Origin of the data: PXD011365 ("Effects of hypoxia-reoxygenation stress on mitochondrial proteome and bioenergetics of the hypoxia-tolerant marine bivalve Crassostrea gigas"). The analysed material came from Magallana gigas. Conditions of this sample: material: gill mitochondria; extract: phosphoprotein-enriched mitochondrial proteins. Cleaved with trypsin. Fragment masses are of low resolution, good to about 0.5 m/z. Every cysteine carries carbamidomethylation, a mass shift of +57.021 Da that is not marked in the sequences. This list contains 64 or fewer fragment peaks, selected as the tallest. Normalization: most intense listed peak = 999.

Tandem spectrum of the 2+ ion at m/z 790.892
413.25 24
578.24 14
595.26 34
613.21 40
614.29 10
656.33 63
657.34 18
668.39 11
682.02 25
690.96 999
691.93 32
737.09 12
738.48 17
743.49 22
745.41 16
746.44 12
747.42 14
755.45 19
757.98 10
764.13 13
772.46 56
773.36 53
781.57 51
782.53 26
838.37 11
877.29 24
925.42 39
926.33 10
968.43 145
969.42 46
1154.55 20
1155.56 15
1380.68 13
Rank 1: SLPEGEPQSPPDTVK
Match confidence: 90%
Competing matches: -
Theoretical neutral mass: 1579.7730 Da; Cleavages seen: 5 of 14; Residues the ladder does not order: S1-L2, P3-E4, G5-E6, P7-Q8, P10-K15
Marked peaks: {"y13++": 690.96, "y9": 968.43, "y6": 656.33, "y9 M+1": 969.42, "b6": 613.21, "b9": 925.42, "b6-H2O": 595.26, "y13-H2O++": 682.02, "y7": 743.49, "y11": 1154.55, "y6 M+1": 657.34, "y11 M+1": 1155.56, "b8": 838.37, "b9 M+1": 926.33, "b6 M+1": 614.29}